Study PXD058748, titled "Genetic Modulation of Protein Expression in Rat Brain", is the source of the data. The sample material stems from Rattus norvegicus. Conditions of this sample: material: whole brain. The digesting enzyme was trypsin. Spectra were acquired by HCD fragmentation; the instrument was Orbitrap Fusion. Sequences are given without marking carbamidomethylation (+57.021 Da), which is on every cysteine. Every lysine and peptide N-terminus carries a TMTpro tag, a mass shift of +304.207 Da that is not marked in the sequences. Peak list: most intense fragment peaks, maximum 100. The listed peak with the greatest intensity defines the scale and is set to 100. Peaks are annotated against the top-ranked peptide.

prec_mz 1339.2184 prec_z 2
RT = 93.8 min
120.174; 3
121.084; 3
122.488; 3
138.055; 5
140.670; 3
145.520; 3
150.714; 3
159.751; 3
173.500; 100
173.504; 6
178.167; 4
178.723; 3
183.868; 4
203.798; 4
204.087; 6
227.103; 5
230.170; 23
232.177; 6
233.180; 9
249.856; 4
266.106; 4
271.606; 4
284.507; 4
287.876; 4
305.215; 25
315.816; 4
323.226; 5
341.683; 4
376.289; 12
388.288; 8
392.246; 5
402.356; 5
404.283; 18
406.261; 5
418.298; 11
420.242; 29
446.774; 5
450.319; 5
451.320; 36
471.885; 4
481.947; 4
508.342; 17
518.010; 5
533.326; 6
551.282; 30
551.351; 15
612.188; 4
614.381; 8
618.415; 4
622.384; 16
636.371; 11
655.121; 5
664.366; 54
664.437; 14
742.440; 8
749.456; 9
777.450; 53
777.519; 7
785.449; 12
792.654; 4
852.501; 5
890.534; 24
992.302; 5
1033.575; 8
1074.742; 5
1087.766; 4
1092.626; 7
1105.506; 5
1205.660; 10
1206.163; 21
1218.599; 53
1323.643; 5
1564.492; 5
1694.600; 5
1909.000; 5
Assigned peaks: 451.320 y1 +K, 508.342 y2 +G, 622.384 y3 +N, 785.449 y4 +Y, 420.242 b1 +D, 551.282 b2 +M, 664.366 b3 +I, 777.450 b4 +I, 890.534 b5 +L, 392.246 a1, 636.371 a3, 749.456 a4, 305.215 cleaved tag
Leading candidate: DMIILPEM[Oxidation]VGSMVGVYNGK 0.60; else DMIILPEMVGSM[Oxidation]VGVYNGK 0.35
The doubt is over which residue is modified.
Organism: Rattus norvegicus
Precursor neutral mass: 2676.422 Da